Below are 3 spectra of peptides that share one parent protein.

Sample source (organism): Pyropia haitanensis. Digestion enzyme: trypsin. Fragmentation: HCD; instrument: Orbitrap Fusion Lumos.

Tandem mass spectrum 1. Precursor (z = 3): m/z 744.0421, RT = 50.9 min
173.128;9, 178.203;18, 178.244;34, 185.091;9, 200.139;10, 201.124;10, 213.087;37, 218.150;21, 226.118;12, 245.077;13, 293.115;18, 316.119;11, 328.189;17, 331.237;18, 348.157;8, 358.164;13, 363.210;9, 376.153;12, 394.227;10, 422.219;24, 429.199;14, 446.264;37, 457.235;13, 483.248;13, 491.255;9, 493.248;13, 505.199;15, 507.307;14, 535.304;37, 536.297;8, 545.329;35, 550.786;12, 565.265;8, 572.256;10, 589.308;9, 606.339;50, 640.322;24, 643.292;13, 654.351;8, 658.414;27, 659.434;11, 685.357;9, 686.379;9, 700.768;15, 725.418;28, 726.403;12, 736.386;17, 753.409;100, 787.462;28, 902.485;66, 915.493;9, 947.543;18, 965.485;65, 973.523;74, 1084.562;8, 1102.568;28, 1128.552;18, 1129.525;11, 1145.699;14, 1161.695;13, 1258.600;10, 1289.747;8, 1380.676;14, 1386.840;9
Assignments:
753.409: b7+
973.523: y9+
902.485: y8+
965.485: b9+
606.339: b6+
213.087: internal PD
535.304: b5+
446.264: y4+
545.329: y5+
725.418: a7+
1102.568: y10+
787.462: y7+
658.414: y6+
422.219: b4+
218.150: y2+
331.237: y3+
293.115: internal YE
1128.552: b10+
736.386: b7-NH3+
328.189: internal LVD
505.199: internal PDYE
507.307: a5+
429.199: internal ADEL
1380.676: y12+
358.164: internal DEL
483.248: b9++
245.077: internal DE
457.235: internal DELV
376.153: internal PDY
201.124: y2-NH3+
394.227: y7++
200.139: y2-H2O+
185.091: internal PD-CO
589.308: b6-NH3+
1084.562: y10-H2O+
Rank 1: IGNHIAFPDYEADELVDIAK
Confidence in the match: firm, 99%

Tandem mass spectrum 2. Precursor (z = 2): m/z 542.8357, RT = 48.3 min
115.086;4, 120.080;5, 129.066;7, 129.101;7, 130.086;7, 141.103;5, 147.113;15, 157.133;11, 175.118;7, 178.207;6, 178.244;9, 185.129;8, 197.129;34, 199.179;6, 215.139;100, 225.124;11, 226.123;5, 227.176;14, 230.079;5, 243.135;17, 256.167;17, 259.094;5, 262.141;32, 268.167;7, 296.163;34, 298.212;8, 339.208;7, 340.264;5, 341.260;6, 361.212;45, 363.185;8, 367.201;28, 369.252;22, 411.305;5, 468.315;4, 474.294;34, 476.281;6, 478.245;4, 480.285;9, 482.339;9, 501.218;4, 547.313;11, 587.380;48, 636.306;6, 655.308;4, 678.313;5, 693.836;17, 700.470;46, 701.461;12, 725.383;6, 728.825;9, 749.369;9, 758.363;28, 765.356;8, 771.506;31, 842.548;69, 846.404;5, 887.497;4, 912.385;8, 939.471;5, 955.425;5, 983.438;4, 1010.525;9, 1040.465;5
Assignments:
215.139: a2+
842.548: y8+
587.380: y5+
700.470: y6+
361.212: y3+
474.294: y4+
296.163: b3-H2O+
262.141: y2+
771.506: y7+
367.201: b4-H2O+
369.252: internal IAAL
256.167: internal IAA
243.135: b2+
147.113: y1+
227.176: internal LL
157.133: internal IA-CO
225.124: b2-H2O+
480.285: b5-H2O+
298.212: internal ALL
185.129: internal IA
130.086: y1-NH3+
129.101: y1-H2O+
340.264: internal LLI
Rank 1: EIAALLIVDK
Confidence in the match: firm, 99%

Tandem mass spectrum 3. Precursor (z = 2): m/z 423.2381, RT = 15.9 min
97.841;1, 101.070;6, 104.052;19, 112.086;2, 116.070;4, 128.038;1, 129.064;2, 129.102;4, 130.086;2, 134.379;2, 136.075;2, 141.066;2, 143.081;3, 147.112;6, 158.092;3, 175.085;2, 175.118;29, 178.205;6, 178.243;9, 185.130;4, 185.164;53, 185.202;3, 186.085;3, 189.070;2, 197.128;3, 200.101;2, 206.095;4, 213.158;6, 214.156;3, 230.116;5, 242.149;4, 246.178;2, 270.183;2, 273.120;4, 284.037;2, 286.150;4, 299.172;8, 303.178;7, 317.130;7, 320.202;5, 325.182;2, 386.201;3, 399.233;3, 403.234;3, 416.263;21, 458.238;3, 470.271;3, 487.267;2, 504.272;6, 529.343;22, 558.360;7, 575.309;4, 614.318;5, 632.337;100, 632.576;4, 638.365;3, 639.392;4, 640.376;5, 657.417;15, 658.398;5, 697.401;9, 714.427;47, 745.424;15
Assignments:
714.427: y6+
175.118: y1+
529.343: y4+
416.263: y3+
104.052: immonium M
657.417: y5+
697.401: y6-NH3+
299.172: internal GQI
317.130: b3+
303.178: y2+
101.070: immonium Q
640.376: y5-NH3+
286.150: y2-NH3+
399.233: y3-NH3+
158.092: y1-NH3+
189.070: b2+
112.086: immonium R-NH3
Rank 1: MGQILQR
Confidence in the match: firm, 99%

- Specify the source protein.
  Uncharacterized protein (I4F81_003490, A0ACC3BT72, Pyropia yezoensis).

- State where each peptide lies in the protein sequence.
  EIAALLIVDK (133-142), MGQILQR (175-181), IGNHIAFPDYEADELVDIAK (283-302).

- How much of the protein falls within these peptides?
  Of the 396 residues in the protein, the peptides cover 37, or 9%.